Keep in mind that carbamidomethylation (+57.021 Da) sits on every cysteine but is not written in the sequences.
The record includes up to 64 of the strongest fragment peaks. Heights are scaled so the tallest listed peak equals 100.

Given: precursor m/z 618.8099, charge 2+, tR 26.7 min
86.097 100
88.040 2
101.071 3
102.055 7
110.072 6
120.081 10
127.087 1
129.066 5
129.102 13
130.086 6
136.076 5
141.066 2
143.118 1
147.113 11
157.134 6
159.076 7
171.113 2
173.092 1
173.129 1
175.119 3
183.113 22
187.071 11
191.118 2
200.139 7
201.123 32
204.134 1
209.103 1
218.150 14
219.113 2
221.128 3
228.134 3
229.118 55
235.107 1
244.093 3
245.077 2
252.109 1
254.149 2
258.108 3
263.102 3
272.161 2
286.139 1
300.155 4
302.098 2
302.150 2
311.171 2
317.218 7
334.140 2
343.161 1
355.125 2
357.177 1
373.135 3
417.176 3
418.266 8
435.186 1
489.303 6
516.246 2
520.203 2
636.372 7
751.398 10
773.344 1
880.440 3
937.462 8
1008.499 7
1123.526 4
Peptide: LDAGEDFATVAK, probability 99%
Chemical formula: C54H85N13O20
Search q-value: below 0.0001
Protein: Periplasmic chaperone PpiD (VSAL_I0823, B6EHK8)
Location: 292-303
Taxon: Aliivibrio salmonicida
Observed mass: 1235.605 Da
Order taken from the database: none
Assigned peaks: L/I immonium (86.097) | D immonium (88.040) | internal AG-CO (101.071) | E immonium (102.055) | F immonium (120.081) | internal AG (129.066) | y1-H2O (129.102) | y1-NH3 (130.086) | internal VA-CO (143.118) | y1 (147.113) | internal DA-CO (159.076) | internal VA (171.113) | internal AT (173.092) | internal DA (187.071) | internal FA-CO (191.118) | y2-H2O (200.139) | a2 (201.123) | y2 (218.150) | internal FA (219.113) | b2 (229.118) | internal DF-CO (235.107) | internal DAG (244.093) | internal ED (245.077) | internal AGE (258.108) | internal DF (263.102) | a3 (272.161) | b3 (300.155) | internal GED (302.098) | y3 (317.218) | internal DFA (334.140) | b4 (357.177) | internal DAGE (373.135) | y4 (418.266) | internal DFAT (435.186) | y5 (489.303) | y6 (636.372) | y7 (751.398) | y8 (880.440) | y9 (937.462) | y10 (1008.499) | y11 (1123.526)

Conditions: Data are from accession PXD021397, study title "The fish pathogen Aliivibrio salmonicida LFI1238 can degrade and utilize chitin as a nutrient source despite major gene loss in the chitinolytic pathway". Taxonomy: Aliivibrio salmonicida LFI1238. Sample conditions: strain: LFI1238; medium: minimal medium with 1% beta-chitin as sole carbon source; time: mid-exponential phase. Protease: trypsin. Instrument = Q Exactive; fragmentation = HCD.